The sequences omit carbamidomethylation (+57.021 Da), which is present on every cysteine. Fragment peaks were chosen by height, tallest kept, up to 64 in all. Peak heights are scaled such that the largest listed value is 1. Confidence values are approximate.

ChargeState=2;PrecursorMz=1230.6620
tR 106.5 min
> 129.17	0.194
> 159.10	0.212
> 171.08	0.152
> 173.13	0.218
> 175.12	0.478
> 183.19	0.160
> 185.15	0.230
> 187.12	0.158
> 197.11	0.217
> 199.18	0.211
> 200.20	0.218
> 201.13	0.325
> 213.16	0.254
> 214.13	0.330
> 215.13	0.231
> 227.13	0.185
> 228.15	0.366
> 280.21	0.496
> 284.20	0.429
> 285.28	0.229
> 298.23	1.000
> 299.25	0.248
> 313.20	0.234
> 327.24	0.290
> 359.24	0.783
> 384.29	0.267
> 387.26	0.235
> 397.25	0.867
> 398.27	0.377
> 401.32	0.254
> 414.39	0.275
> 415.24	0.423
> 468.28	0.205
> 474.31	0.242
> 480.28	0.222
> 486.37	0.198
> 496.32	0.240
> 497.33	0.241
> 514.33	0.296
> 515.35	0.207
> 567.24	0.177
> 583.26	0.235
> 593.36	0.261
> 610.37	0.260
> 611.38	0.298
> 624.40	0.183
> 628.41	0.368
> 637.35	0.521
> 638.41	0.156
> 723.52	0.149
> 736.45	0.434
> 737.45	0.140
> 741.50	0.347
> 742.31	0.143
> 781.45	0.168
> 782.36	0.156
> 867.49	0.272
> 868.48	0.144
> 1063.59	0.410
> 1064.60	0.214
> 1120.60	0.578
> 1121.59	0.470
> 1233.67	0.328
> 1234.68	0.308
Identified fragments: y1 +R (175.12) | y3 +AL (359.24) | y4 +D (474.31) | y5 +Y (637.35) | y6 +V (736.45) | y7 +M (867.49) | y9 +PV (1063.59) | y10 +G (1120.60) | y11 +L (1233.67) | b2 +IT (215.13) | b4 +TV (415.24) | b5 +V (514.33) | b6 +N (628.41) | b7 +I (741.50) | b2-H2O (197.11) | b3-H2O (298.23) | b4-H2O (397.25) | b5-H2O (496.32) | b6-H2O (610.37) | b6-NH3 (611.38) | b7-H2O (723.52) | b8-NH3 (781.45) | a2 (187.12) | a4 (387.26) | a5 (486.37) | y5 isotope (638.41) | y6 isotope (737.45) | b7 isotope (742.31) | y7 isotope (868.48) | y9 isotope (1064.60) | y10 isotope (1121.59) | y11 isotope (1234.68)
Likeliest peptide: ITTVVNIGIGGSDLGPVMVYDALR (almost certain, 99%)
Modifications: none | Theoretical neutral mass: 2459.3094 Da | Matched intensity: 58% | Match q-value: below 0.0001 | Species: Mycolicibacterium smegmatis | Measured neutral mass: 2459.309 Da

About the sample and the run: Sample source (organism): Mycolicibacterium smegmatis. Recorded for this sample: material: whole cells; medium: Middlebrook 7H9; time: mid-exponential phase (OD600 0.8); genotype: wild type. Protein digestion was performed with trypsin. Data were collected on Orbitrap Fusion. MS2 resolution: low (0.5 m/z tolerance).